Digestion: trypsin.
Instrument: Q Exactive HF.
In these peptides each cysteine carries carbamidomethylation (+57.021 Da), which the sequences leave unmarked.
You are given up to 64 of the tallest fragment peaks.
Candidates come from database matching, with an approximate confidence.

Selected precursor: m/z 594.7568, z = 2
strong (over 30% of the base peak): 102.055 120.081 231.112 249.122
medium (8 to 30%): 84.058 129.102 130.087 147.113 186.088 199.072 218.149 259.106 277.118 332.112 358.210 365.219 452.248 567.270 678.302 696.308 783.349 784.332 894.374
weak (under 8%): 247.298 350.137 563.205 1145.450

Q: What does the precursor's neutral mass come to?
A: Mass (neutral) 1187.499 Da, computed as (m/z − 1.00728) × 2.

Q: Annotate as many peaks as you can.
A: 120.081 (imm(F)); 249.122 (a2); 102.055 (a1); 783.349 (y7); 259.106 (b2-H2O); 218.149 (y2); 567.270 (y5); 452.248 (y4); 129.102 (y1-H2O); 277.118 (b2); 365.219 (y3); 147.113 (y1); 696.308 (y6); 678.302 (y6-H2O); 894.374 (y8-H2O); 130.087 (y1-NH3)

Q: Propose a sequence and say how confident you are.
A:
  EFESEDSFAK [very strong, 99%]

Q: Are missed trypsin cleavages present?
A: No missed sites.

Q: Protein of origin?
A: Iron-compound ABC transporter, iron compound-binding protein (SP_1032, A0A0H2UPT5), residues 248 to 257.

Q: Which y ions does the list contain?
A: y1, y2, y3, y4, y5, y6 and y7.

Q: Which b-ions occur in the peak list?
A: b2.